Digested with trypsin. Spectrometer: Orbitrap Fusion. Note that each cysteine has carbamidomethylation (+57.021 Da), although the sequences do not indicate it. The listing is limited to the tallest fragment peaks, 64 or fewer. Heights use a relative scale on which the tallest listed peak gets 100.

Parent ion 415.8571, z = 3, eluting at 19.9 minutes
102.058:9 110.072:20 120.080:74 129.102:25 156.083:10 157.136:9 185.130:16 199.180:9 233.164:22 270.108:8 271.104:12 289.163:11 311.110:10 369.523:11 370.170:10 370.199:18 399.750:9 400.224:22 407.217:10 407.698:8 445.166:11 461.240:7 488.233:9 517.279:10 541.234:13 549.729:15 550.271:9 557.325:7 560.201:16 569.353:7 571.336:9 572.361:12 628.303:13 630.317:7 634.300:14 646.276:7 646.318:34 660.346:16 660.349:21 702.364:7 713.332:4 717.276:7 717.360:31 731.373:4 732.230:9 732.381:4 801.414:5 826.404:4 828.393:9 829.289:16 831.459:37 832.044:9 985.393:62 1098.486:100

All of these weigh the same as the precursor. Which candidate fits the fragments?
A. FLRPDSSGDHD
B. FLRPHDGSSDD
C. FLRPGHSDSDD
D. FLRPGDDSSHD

Answer: D
The counts of b and y ions that match are 6 for A, 4 for B, 5 for C and 9 for D.

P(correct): 90%
Fragment matches: 110.07 H immonium | 120.08 F immonium | 233.16 a2 | 270.11 int PGD | 271.10 y2 | 445.17 y4 | 488.23 b9^2 | 541.23 y10-NH3^2 | 560.20 y5 | 571.34 b5 | 732.23 y7 | 829.29 y8 | 985.39 y9 | 1098.49 y10